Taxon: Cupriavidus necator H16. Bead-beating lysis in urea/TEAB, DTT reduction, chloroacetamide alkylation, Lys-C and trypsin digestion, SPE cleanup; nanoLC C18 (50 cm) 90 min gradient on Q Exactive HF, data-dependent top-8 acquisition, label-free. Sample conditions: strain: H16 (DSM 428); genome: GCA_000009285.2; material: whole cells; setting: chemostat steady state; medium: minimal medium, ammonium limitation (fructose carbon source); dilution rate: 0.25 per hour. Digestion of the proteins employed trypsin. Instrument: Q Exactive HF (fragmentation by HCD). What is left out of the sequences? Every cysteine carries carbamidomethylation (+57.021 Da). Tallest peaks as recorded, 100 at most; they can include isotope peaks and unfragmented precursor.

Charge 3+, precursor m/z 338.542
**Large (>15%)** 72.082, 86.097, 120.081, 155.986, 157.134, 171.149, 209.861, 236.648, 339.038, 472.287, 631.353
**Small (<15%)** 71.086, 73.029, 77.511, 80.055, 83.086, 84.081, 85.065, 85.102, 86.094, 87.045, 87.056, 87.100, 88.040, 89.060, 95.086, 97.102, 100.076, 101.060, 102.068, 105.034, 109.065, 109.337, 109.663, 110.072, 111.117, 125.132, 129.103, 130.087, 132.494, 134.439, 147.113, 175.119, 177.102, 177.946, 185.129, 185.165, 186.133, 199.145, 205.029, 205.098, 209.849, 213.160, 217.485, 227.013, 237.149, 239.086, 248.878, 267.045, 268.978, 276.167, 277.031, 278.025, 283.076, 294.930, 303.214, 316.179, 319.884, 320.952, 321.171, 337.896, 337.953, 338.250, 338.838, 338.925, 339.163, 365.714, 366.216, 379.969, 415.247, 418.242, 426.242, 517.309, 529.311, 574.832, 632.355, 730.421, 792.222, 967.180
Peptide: ALVVNVDRK - 99%
Elemental formula: C44H80N14O13 | Monoisotopic mass: 1012.6029 Da | Bond coverage: 7 of 8 | Cleavage: one end was not made by the enzyme | Residues the ladder does not order: A1-L2
Peak identities: Imm-L/I at 86.097, Imm-V at 72.082, a2+ at 157.134, y5+ at 631.353, int VV-CO at 171.149, y4+ at 517.309, y6++ at 365.714, y5+ 13C at 632.355, int VV at 199.145, int LV-CO at 185.165, y6+ at 730.421, Imm-K-NH3 at 84.081, y1-H2O+ at 129.103, y7++ at 415.247, b2+ at 185.129, y2+ at 303.214, y6++ 13C at 366.216, int LV at 213.160, y3+ at 418.242, y1+ at 147.113, y5++ at 316.179, Imm-L/I 13C at 87.100, Imm-D at 88.040, y1-NH3+ at 130.087, Imm-N at 87.056